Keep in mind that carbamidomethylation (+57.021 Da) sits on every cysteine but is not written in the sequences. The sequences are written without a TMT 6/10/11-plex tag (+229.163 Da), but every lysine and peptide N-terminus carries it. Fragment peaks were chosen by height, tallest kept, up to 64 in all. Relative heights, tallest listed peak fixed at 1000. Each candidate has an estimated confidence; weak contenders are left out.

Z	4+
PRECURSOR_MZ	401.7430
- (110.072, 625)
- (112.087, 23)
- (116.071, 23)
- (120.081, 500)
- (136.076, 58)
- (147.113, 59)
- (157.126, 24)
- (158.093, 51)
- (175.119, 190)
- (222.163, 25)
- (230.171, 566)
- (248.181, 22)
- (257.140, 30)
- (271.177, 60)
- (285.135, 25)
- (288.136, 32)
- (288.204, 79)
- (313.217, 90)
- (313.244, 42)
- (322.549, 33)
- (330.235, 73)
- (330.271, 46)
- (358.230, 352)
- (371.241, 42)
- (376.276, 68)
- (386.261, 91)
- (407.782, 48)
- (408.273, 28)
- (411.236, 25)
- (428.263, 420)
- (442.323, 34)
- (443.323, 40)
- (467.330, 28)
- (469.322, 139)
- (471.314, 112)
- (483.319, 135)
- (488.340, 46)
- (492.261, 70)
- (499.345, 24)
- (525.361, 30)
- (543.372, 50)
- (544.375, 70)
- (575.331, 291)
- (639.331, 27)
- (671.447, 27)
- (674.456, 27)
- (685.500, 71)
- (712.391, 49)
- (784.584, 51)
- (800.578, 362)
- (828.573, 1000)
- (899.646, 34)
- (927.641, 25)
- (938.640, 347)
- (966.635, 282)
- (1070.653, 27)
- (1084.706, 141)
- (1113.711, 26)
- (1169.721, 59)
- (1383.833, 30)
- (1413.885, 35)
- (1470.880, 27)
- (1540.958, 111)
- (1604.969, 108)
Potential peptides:
* QIKHFGM[+15.9949]LR (high, 99%)
Modified residues: oxidation on M7
Formula: C67[13C]8H124N18[15N]2O16S
Calculated monoisotopic mass: 1602.9434 Da
Share of listed intensity explained: 68%
Bonds covered: 8 of 8
Protein match: Hsp90 co-chaperone Cdc37 (CDC37, Q16543)
Residues: 158-166
Taxon: Homo sapiens
Neutral mass: 1602.943 Da
Assigned peaks: 110.072 [immonium H]; 112.087 [immonium R-NH3]; 120.081 [immonium F]; 158.093 [y1-NH3]; 175.119 [y1]; 230.171 [tag ion]; 257.140 [internal HF-CO]; 271.177 [y2-NH3]; 285.135 [internal HF]; 288.204 [y2]; 322.549 [b4+++]; 330.235 [a1]; 358.230 [b1]; 371.241 [y3-CH4SO]; 428.263 [y4-CH4SO]; 443.323 [a2]; 471.314 [b2]; 483.319 [b4++]; 492.261 [y4]; 575.331 [y5-CH4SO]; 639.331 [y5]; 712.391 [y6-CH4SO]; 800.578 [a3]; 828.573 [b3]; 1169.721 [b6]

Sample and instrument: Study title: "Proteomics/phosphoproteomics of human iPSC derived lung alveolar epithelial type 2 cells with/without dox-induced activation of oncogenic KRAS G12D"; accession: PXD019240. Sample source (organism): Homo sapiens. The sample: strain: iPSC line with NKX2-1 GFP and SFTPC tdTomato reporters; material: iPSC-derived alveolar epithelial type 2 cells; genotype: doxycycline-inducible KRAS G12D in AAVS1; extract: whole proteome; tmt mix: doxycycline vs vehicle. Digestion: trypsin. Source instrument: Q Exactive HF-X. Where isotope peaks gave a fragment's charge, it was converted to its singly charged m/z.